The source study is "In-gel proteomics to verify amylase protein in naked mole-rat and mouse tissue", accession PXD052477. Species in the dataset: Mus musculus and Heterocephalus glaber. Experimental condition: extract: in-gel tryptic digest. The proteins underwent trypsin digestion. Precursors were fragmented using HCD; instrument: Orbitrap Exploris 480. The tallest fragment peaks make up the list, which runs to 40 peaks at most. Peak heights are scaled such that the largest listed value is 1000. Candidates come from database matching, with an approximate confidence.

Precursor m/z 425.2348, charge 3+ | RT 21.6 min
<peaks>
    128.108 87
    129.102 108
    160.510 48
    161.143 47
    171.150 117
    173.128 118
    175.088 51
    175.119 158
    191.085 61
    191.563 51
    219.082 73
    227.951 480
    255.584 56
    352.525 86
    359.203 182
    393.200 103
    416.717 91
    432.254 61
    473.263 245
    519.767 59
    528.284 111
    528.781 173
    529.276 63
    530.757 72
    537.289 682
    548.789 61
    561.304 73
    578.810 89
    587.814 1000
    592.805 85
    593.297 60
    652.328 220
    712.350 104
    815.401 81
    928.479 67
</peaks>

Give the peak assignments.
y1 +R = 175.119 | y4 +GLS = 432.254 | y5 +E = 561.304 | y6^2+ +R = 359.203 | y7^2+ +D = 416.717 | y8^2+ +L = 473.263 | y9^2+ +Q = 537.289 | y10^2+ +T = 587.814 | y7-NH3 = 815.401 | y8-NH3 = 928.479 | y9-H2O^2+ = 528.284 | y9-NH3^2+ = 528.781 | y10-H2O^2+ = 578.810 | a2 = 173.128

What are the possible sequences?
VTQLDREGLSR
Chance of being right: 0.99
Close rivals: none

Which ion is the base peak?
mz=587.814; ion=y10^2+; description=the last 10 residues (TQLDREGLSR), charge 2+